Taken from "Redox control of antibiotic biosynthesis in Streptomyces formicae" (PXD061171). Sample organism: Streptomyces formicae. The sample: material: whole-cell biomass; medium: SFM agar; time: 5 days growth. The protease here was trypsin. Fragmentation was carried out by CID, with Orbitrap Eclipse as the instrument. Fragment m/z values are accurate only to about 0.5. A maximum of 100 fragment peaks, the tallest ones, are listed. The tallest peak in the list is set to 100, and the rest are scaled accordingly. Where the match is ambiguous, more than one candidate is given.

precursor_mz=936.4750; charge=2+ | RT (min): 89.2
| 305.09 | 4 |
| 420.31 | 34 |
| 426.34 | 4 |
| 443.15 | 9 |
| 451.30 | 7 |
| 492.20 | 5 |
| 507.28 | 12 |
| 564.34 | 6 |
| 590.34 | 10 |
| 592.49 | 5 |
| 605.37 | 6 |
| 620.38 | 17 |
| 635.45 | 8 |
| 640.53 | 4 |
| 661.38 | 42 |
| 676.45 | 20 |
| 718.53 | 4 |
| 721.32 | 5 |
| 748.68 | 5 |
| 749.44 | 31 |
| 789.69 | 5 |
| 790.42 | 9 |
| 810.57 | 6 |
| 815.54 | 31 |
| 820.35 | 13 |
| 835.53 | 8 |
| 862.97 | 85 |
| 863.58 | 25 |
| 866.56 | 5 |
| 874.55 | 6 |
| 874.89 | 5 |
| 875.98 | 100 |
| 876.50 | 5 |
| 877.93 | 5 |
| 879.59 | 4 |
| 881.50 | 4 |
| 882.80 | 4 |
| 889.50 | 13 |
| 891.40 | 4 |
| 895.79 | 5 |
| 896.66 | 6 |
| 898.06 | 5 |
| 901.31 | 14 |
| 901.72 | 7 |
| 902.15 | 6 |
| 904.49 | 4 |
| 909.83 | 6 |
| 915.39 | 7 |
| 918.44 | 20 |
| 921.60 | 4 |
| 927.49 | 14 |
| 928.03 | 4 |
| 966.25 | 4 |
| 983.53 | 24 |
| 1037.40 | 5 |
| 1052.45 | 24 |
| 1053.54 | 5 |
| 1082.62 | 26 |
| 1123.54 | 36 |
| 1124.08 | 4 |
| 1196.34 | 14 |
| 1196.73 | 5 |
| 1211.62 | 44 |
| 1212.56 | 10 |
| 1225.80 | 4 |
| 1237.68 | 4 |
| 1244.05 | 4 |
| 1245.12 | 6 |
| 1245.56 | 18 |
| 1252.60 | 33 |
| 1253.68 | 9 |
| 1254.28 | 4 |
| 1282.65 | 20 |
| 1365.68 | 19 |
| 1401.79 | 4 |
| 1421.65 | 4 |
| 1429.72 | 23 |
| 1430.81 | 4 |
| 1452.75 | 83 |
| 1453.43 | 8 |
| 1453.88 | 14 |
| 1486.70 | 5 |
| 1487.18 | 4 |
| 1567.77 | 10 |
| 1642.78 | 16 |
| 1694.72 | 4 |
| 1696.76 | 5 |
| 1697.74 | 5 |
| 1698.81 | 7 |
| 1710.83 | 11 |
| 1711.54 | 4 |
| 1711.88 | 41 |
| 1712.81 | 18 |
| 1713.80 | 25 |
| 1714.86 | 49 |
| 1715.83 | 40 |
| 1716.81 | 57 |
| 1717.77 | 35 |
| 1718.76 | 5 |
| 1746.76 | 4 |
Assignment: (tmtpro)-DSIEAYVEAFGPGGR
Assignment confidence: very high, 99%
Elemental formula: C77[13C]7H127N19[15N]2O27
Intensity explained: 39%
Bond coverage: 11 of 14
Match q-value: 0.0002
Species: Streptomyces formicae
Measured neutral mass: 1870.935 Da
Order not shown by the fragments: P12-R15
Matched peaks:
* 1452.75 = y14
* 1211.62 = b8
* 661.38 = y7
* 1123.54 = y11
* 420.31 = b1
* 1252.60 = y12
* 749.44 = b4
* 1082.62 = b7
* 983.53 = b6
* 1052.45 = y10
* 1429.72 = b10
* 1282.65 = b9
* 1365.68 = y13
* 620.38 = b3
* 927.49 = precursor-H2O++
* 820.35 = b5
* 889.50 = y9
* 507.28 = b2
* 590.34 = y6
* 1212.56 = b8 iso1
* 443.15 = y5
* 1253.68 = y12 iso1
* 790.42 = y8
* 1486.70 = b11
* 592.49 = a3
* 721.32 = a4
* 1053.54 = y10 iso1
* 1430.81 = b10 iso1
* 1401.79 = a10